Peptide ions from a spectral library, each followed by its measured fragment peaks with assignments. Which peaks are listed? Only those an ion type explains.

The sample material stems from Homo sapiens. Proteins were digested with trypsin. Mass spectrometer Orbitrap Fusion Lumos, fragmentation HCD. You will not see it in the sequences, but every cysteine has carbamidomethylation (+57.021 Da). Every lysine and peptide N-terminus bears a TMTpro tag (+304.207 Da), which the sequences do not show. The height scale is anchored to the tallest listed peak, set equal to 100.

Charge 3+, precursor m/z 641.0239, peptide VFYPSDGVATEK
120.081 / 2 immonium F
136.076 / 11 immonium Y
145.097 / 2 internal AT-CO
155.081 / 2 internal AT-H2O
157.097 / 3 internal GV
173.092 / 3 internal AT
185.092 / 3 internal PS
203.102 / 3 internal TE-CO
213.087 / 1 internal TE-H2O
231.097 / 2 internal TE
272.124 / 2 internal DGV
281.679 / 6 y2-H2O^2+
282.108 / 7 internal PSD-H2O
300.119 / 10 internal PSD
305.214 / 5 tag ion
341.209 / 2 y3^2+
357.140 / 19 internal PSDG
367.722 / 4 y4-H2O^2+
376.288 / 5 a1
404.283 / 19 b1
451.320 / 43 y1
456.209 / 3 internal PSDGV
523.357 / 2 a2
527.246 / 3 internal PSDGVA
551.351 / 42 b2
562.352 / 4 y2-H2O
580.363 / 29 y2
663.400 / 2 y3-H2O
681.410 / 36 y3
686.420 / 15 a3
714.414 / 100 b3
734.437 / 10 y4-H2O
752.447 / 32 y4
851.514 / 1 y5
898.498 / 5 b5
908.537 / 2 y6
1013.525 / 8 b6
1052.536 / 2 b7-H2O
1070.547 / 42 b7
1141.618 / 2 a8
1169.616 / 4 b8
Reliability: 0.99

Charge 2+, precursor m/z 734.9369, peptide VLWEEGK
305.214 / 31 tag ion
376.288 / 31 a1
404.283 / 100 b1
451.320 / 36 y1
489.372 / 6 a2
508.342 / 47 y2
517.367 / 64 b2
637.384 / 38 y3
675.452 / 9 a3
703.446 / 27 b3
725.932 / 8 precursor-H2O^2+
766.427 / 34 y4
804.495 / 7 a4
832.489 / 33 b4
952.506 / 57 y5
961.531 / 36 b5
1018.556 / 9 b6
1065.590 / 67 y6
Reliability: 0.99

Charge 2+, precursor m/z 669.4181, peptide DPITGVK
305.214 / 13 tag ion
420.241 / 100 b1
451.320 / 41 y1
517.294 / 3 b2
550.388 / 7 y2
602.383 / 6 a3
607.410 / 21 y3
630.378 / 15 b3
660.412 / 5 precursor-H2O^2+
708.457 / 30 y4
731.425 / 7 b4
788.447 / 8 b5
821.541 / 3 y5
859.520 / 5 a6
887.515 / 20 b6
900.584 / 3 y6-H2O
918.593 / 89 y6
Reliability: 0.99

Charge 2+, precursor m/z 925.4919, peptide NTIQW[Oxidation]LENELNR
175.119 / 56 y1
272.135 / 20 y2-NH3
305.214 / 46 tag ion
402.245 / 48 y3
419.257 / 65 b1
520.305 / 42 b2
628.304 / 26 y5-NH3
633.388 / 64 b3
645.330 / 94 y5
761.447 / 100 b4
774.371 / 17 y6
887.458 / 31 y7
916.486 / 61 precursor-H2O^2+
916.977 / 100 precursor-NH3^2+
963.516 / 52 b5
1071.518 / 94 y8-H2O
1089.530 / 73 y8
1199.577 / 22 y9-H2O
1200.564 / 28 y9-NH3
1205.649 / 28 b7
1217.584 / 64 y9
1330.672 / 34 y10
1431.719 / 59 y11
1448.738 / 23 b9
Reliability: 0.90